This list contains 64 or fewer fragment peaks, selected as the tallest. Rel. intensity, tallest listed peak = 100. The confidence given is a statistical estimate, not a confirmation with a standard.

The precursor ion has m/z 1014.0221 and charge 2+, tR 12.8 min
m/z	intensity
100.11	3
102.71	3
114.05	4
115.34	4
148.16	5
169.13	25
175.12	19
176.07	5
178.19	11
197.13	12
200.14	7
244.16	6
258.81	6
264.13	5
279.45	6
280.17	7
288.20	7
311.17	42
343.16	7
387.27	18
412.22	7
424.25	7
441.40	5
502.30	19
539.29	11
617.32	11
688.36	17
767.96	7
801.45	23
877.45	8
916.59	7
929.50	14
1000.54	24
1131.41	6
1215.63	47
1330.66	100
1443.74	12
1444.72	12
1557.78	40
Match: ATTPVNIDSQAQLADDVLR (prob. 99%)
Modified residues: none
Elemental formula: C85H143N25O32
Explained intensity: 76%
Bonds covered: 14 of 18
Residues whose order the peaks leave open: A1-T3, P4-V5, S9-Q10
Marked peaks: y1 +R = 175.12 | y2 +L = 288.20 | y3 +V = 387.27 | y4 +D = 502.30 | y5 +D = 617.32 | y6 +A = 688.36 | y7 +L = 801.45 | y8 +Q = 929.50 | y9 +A = 1000.54 | y11 +SQ = 1215.63 | y12 +D = 1330.66 | y13 +I = 1443.74 | y14 +N = 1557.78 | y16²⁺ +PV = 877.45 | int PV-CO = 169.13 | int PV = 197.13 | int PVN = 311.17 | int TPVN = 412.22

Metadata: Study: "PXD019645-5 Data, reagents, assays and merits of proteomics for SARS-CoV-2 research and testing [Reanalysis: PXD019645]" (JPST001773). Protein cleavage by trypsin. Measurements were performed with Orbitrap Fusion Lumos as the instrument.